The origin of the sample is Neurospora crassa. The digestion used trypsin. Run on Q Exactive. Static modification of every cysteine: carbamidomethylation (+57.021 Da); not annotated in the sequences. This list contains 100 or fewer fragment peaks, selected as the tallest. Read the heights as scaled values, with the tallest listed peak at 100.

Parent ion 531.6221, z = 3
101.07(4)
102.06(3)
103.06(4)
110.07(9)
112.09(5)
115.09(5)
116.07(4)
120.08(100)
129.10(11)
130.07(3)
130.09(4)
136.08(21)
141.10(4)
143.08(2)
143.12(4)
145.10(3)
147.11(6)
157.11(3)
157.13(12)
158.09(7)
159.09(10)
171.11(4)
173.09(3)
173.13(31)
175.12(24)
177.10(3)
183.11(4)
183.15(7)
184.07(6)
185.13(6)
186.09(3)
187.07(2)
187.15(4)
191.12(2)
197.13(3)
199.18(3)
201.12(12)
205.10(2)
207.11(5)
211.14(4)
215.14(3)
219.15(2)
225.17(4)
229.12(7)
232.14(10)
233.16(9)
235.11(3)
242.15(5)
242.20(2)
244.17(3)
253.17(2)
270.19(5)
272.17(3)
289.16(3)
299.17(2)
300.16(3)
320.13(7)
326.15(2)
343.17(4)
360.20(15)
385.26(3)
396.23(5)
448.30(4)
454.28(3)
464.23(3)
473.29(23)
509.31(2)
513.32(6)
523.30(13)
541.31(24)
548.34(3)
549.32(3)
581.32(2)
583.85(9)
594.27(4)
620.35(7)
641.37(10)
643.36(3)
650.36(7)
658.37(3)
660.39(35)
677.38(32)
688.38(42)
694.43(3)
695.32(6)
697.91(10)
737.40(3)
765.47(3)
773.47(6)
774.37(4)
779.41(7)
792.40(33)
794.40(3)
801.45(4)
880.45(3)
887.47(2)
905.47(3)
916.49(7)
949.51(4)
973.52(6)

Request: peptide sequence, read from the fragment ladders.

Precursor m/z 531.6221 at 3+ works out to 1591.844 Da neutral mass.

y ions: C-terminus first, starting mass water plus a proton (19.018):
y1 175.12: +156.10 = R
y2 232.14: +57.02 = G
y3 360.20: +128.06 = Q
y4 473.29: +113.09 = L/I
y5 620.35: +147.06 = F
y6 677.38: +57.03 = G
y7 792.40: +115.02 = D
How far from the last y ion to MH+? 800.45 = a stretch of undetermined residues

b series read N-terminus first; origin at a proton (1.007):
b2 270.19: +269.18 = a gap consistent with L/I + R
b4 454.28: +184.09 = a gap consistent with P + S
b5 541.31: +87.03 = S
b6 688.38: +147.07 = F
b8 916.49: +228.11 = a gap consistent with D + L/I, or E + V, or M + P
b9 973.52: +57.03 = G

Given the precursor mass, the b ion at 688.38 and the y ion at 792.40 break bonds that are 113.08 apart: L/I

Partial sequence: {269.18}{184.09}SFLDGFLQGR. I and L are not distinguished.

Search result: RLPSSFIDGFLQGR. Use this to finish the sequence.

Gap 269.18 -> RL (269.185)
Gap 184.09 -> PS (184.085)
Calculated mass 1591.847 Da; observed 1591.844 Da.

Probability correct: 0.99
Assigned peaks:
  101.07 immonium Q
  112.09 immonium R-NH3
  120.08 immonium F
  157.11 y1-H2O+
  158.09 y1-NH3+
  175.12 y1+
  177.10 internal-GF-CO
  183.15 internal-LP-CO
  186.09 internal-QG
  201.12 internal-ID-CO
  205.10 internal-GF
  207.11 internal-SF-CO
  211.14 internal-LP
  229.12 internal-ID
  232.14 y2+
  235.11 internal-SF
  242.15 internal-LQ
  242.20 a2+
  253.17 b2-NH3+
  270.19 b2+
  299.17 internal-LQG
  320.13 internal-DGF
  343.17 y3-NH3+
  360.20 y3+
  454.28 b4+
  473.29 y4+
  513.32 a5+
  523.30 b5-H2O+
  541.31 b5+
  620.35 y5+
  660.39 a6+
  677.38 y6+
  688.38 b6+
  792.40 y7+
  887.47 y8-H2O+
  916.49 b8+
  973.52 b9+